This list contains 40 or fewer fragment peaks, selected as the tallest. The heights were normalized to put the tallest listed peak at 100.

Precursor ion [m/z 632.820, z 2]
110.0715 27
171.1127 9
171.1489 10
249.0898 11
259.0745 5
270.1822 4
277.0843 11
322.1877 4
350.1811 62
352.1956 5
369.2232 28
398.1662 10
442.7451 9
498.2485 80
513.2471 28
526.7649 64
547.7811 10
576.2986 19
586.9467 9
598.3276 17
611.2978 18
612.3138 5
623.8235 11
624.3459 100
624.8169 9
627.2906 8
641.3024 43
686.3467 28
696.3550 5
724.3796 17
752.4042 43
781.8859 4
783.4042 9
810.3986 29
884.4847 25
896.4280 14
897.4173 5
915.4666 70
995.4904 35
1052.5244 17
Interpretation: (ac)-AVHYQPASPPR - 90%
Modifications: acetylation on the N-terminus
Molecular formula: C57H85N17O16
Calculated monoisotopic mass: 1263.6360 Da
Explained intensity: 58%
Stretches of unproven order: P6-S8, P9-R11
Fragment annotation:
ion	m/z
y(6)	624.3459
y(8)	915.4666
y(9)^2	526.7649
b(3)	350.1811
y(7)	752.4042
b(5)	641.3024
y(3)	369.2232
b(4)	513.2471
imm H	110.0715
y(10)^2	576.2986
y(9)	1052.5244
b(8)	896.4280
parent-18^2	623.8235
y(3)-17	352.1956
a(3)	322.1877

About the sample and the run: The origin of the sample is Homo sapiens. Which fragmentation method? HCD.